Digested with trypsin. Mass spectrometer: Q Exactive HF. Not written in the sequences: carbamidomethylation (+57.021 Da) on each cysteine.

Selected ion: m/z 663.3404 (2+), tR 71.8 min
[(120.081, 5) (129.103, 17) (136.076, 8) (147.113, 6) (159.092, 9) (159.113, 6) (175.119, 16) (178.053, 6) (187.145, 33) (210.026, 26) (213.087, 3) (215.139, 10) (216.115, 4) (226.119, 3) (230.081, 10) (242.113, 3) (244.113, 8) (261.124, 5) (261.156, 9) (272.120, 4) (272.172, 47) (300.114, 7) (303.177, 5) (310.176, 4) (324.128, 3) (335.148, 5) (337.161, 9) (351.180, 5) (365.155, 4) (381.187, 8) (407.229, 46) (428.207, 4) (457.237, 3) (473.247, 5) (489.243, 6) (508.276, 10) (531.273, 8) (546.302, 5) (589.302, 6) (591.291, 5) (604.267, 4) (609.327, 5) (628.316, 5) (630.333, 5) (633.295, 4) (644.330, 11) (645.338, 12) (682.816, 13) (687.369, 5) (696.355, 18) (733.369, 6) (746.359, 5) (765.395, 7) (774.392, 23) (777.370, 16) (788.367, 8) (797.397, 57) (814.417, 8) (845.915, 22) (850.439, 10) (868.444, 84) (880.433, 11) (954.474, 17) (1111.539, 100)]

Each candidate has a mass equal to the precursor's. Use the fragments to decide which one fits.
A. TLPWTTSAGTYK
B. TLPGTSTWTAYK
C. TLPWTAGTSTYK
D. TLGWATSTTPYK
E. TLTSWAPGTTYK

D = TLGWATSTTPYK. Matched fragment ions of the b and y series: 4 for A, 4 for B, 4 for C, 11 for D and 6 for E.

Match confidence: 99%
Marked peaks: y1 = 147.11; y2 = 310.18; y3 = 407.23; y4 = 508.28; y5 = 609.33; y6 = 696.36; y7 = 797.40; y8 = 868.44; y10 = 1111.54; b2 = 215.14; b6 = 630.33; y1-H2O = 129.10; y8-H2O = 850.44; a2 = 187.15; int(PY) = 261.12; Y immonium = 136.08; W immonium = 159.09